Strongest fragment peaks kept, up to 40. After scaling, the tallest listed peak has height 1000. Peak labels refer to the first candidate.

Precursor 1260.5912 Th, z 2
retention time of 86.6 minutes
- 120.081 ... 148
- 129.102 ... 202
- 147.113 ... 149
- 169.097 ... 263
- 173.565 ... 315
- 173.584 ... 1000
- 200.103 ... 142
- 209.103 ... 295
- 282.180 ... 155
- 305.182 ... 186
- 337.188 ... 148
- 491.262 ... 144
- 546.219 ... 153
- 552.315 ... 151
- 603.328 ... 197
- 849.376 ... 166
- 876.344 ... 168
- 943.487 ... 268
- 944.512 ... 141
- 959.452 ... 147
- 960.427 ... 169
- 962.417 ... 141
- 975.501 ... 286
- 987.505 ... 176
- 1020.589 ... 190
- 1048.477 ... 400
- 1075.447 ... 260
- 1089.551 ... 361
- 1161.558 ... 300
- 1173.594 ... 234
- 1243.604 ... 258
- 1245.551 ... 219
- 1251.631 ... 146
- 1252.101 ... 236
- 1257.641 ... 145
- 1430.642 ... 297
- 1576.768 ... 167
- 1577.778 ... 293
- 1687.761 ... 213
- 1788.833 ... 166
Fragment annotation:
147.113	y1+
305.182	y3+
876.344	y8+
1075.447	y11+
1245.551	y13+
1430.642	y15+
1687.761	y18+
1788.833	y19+
129.102	y1-H2O+
1257.641	b13-H2O+
1252.101	p-NH3++
200.103	internal-GAA
120.081	Imm-F
Interpretation: LSFVDVATGSLGQGLGAAC(+45.99)GMAYTGK, good
Elemental formula: C108H174N28O35S3 | Matched intensity: 28% | Backbone bonds with an ion: 8 of 25 | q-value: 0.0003 | Protein match: Transketolase-like protein 2 (Tktl2, Q9D4D4) | Order taken from the database: L1-A7, G9-L11, G12-Q13, G14-L15, G16-A18, C19-Y23, T24-G25

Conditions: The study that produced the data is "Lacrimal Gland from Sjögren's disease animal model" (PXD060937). The biological source of the sample is Mus musculus. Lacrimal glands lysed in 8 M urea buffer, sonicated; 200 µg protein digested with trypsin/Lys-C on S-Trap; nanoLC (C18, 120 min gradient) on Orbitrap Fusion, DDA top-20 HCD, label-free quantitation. The proteins underwent trypsin digestion. Instrument and fragmentation method: Orbitrap Fusion ETD, HCD.